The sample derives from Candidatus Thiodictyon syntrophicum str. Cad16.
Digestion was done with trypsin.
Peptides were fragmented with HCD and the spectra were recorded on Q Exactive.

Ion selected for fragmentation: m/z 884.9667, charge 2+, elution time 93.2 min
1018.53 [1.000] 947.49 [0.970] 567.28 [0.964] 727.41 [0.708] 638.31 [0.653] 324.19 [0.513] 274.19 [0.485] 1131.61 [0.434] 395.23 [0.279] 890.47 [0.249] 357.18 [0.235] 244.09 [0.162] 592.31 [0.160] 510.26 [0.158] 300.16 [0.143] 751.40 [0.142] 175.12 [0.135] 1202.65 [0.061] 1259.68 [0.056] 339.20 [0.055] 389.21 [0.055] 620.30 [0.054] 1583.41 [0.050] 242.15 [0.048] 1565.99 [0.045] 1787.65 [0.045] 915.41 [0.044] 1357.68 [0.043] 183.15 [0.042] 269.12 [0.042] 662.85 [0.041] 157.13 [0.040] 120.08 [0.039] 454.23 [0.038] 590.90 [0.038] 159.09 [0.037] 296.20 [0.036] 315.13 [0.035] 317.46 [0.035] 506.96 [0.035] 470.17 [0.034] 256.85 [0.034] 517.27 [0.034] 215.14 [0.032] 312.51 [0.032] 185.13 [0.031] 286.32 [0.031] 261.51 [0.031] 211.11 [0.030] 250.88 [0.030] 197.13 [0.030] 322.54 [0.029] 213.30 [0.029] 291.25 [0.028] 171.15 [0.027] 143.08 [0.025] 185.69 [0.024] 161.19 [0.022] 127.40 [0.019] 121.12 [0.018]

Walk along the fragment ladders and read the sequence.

Precursor m/z = 884.9667, charge = 2+, neutral mass = 1767.919 Da.

y ladder (C-terminus first), start = water + proton (19.018):
y1 175.12: +156.10 = R
y2 274.19: +99.07 = V
y3 389.21: +115.02 = D
y4 517.27: +128.06 = Q
y6 727.41: +210.14 = possibly L/I + P (order not shown)
y7 890.47: +163.06 = Y
y8 947.49: +57.02 = G
y9 1018.53: +71.04 = A
y10 1131.61: +113.08 = L/I
y11 1202.65: +71.04 = A
y12 1259.68: +57.03 = G
Remaining mass between the last y ion and MH+: 509.25 = a gap that this step does not resolve

Take a proton (1.007) as the start and read the b series from the N-terminus:
b? 211.11: +210.10 = a gap that this step does not resolve
b? 324.19: +113.08 = L/I
b? 395.23: +71.04 = A
b? 510.26: +115.03 = D
b? 567.28: +57.02 = G
b? 638.31: +71.03 = A
b? 751.40: +113.09 = L/I

So far the sequence reads [210.10]LADGALAGY[210.14]QDVR, with masses in place of the unread parts. L is written for L/I.

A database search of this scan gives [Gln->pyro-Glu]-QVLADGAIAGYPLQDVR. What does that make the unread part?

The gap of 210.10 is [Gln->pyro-Glu]-QV, calculated 210.100.
The gap of 210.14 is PL, calculated 210.137.
The peptide's calculated mass is 1767.916 Da.

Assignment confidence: firm, 99%
Matched peaks:
ion	m/z
y1	175.12
y2	274.19
y3	389.21
y4	517.27
y6	727.41
y7	890.47
y8	947.49
y9	1018.53
y10	1131.61
y11	1202.65
y12	1259.68
b2	211.11
b3	324.19
b4	395.23
b5	510.26
b6	567.28
b7	638.31
b8	751.40
y13-NH3	1357.68
b7-H2O	620.30
a3	296.20
int. LA-CO	157.13
int. LA	185.13
int. LQ	242.15
int. QD	244.09
int. LAD	300.16
int. ADGA	315.13
int. PLQ	339.20
int. LQD	357.18
int. PLQD	454.23